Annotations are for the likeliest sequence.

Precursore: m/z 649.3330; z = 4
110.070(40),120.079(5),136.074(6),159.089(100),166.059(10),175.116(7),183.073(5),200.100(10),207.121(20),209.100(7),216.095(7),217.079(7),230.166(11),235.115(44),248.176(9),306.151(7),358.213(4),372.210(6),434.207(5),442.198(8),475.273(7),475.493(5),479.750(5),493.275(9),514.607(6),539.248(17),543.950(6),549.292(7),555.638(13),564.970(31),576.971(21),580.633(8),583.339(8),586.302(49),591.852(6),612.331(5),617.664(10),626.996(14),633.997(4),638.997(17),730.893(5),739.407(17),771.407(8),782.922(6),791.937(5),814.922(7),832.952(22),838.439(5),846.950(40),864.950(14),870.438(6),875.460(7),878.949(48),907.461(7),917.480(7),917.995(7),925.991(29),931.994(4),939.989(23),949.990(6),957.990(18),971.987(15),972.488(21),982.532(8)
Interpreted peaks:
442.198 y4
539.248 y5 +P
372.210 b4^2
591.852 b8^2
771.407 b11^2 +PM[Oxidation]D
514.607 b11^3
814.922 b12^2 +S
878.949 b13^2 +Q
586.302 b13^3
971.987 b14^2 +W
216.095 y2-H2O
217.079 y2-NH3
583.339 b8-NH3^2
870.438 b13-NH3^2
306.151 internal-PHA
434.207 internal-PHAQ
110.070 Imm-H
159.089 Imm-W
230.166 tag ion
972.488 b14^2 isotope
Suggested sequence: [TMT6plex]-RVEELLGRPM[Oxidation]DSQWIPHAQS - highly likely, 90%
PTMs: a TMT 6/10/11-plex tag on the N-terminus and oxidation on M10; Formula: C110[13C]4H181N32[15N]O34S; Theoretical neutral mass: 2593.3274 Da; Share of listed intensity explained: 42%; Bonds covered: 8 of 19; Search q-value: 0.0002; Protein match: Signal transducer and activator of transcription 5B (Stat5b, P42232); Taxon: Mus musculus; Observed mass: 2593.303 Da; Residues the ladder does not order: R1-E4, L5-R8, P9-D11, H17-S20

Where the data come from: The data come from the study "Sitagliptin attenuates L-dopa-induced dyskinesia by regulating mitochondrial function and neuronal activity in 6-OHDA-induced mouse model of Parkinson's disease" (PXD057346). The sample under study is from Mus musculus. Digestion: trypsin. Acquired on Orbitrap Exploris 240 with HCD.